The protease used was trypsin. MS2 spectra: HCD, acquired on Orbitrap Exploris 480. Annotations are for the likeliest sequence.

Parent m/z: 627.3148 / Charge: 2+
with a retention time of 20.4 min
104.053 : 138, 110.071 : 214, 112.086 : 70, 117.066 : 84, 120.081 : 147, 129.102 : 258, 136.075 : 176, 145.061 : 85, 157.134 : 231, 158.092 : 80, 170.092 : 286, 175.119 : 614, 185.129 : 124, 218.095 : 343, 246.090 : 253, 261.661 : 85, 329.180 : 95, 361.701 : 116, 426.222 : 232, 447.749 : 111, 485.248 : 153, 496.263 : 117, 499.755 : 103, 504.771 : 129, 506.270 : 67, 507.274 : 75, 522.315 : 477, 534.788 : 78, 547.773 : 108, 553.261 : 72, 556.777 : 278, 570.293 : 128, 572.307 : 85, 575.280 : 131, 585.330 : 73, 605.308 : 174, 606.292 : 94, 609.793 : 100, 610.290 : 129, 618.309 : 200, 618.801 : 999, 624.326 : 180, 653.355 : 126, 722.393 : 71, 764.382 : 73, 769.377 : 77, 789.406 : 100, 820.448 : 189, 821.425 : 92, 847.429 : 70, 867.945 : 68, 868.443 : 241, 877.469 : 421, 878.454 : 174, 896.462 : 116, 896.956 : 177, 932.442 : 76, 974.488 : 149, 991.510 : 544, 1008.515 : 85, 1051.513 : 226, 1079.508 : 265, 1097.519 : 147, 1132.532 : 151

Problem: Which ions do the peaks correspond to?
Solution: p-NH3^2 (618.801), y1 (175.119), y8-NH3 (991.510), y7-NH3 (877.469), a2 (218.095), b9 (1079.508), b2 (246.090), a9 (1051.513), p-H2O^2 (618.309), y6-NH3 (820.448), y4-NH3 (624.326), Y immonium (136.075), y3 (485.248), F immonium (120.081), M immonium (104.053), y8^2 (504.771), y9^2 (570.293), y8-NH3^2 (496.263), y7^2 (447.749), y1-NH3 (158.092), b7 (769.377), b8 (932.442), R-NH3 immonium (112.086)

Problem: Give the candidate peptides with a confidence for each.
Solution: NMNGPVRYFR
Match confidence: confident

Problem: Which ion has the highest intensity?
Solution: m/z 618.801 represents p-NH3^2, namely the whole peptide after loss of ammonia.